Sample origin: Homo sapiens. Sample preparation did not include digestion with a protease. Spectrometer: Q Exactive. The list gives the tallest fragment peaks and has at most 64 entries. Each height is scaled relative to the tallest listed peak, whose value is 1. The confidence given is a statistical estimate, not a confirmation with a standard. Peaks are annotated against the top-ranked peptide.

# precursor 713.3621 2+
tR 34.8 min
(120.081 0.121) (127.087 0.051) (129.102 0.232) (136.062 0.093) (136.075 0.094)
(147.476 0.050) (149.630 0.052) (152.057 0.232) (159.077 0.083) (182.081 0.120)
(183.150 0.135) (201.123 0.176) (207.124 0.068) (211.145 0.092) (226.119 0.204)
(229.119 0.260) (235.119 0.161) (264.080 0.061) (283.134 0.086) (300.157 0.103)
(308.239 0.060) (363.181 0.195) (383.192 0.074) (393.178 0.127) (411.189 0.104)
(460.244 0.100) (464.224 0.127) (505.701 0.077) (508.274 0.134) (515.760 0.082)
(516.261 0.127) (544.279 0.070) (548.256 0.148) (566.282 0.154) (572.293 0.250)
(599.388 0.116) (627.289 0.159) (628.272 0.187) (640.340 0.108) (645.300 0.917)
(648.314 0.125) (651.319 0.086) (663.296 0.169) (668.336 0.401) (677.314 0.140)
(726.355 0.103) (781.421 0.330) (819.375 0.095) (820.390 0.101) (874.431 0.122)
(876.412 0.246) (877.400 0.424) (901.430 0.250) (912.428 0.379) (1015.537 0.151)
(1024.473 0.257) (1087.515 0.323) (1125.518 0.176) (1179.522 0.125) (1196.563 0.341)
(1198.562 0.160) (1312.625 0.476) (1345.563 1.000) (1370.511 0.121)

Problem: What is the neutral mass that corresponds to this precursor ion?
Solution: The neutral mass is 1424.710 Da, from (m/z − 1.00728) × 2.

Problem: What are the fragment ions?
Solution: 645.300: y5, 1312.625: y12, 668.336: b7, 781.421: b8, 1087.515: y10, 572.293: b11++, 363.181: PHQ internal, 628.272: y5-NH3, 1198.562: y11-NH3, 627.289: y5-H2O, 1015.537: b10, 548.256: y4, 183.150: a2, 508.274: b10++, 393.178: y3-H2O, 464.224: PHQT internal, 648.314: y12-NH3++, 182.081: y1, 640.340: a7, 411.189: y3, 136.075: Y immonium, 211.145: b2, 283.134: y2, 651.319: b7-NH3, 515.760: y9++

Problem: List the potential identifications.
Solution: LPQGSQGIPHQTY, probability 0.99

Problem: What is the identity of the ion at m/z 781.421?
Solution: m/z 781.421 represents b8, namely the first 8 residues (LPQGSQGI), charge 1+.

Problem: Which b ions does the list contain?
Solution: b2, b7, b8, b10 and b11.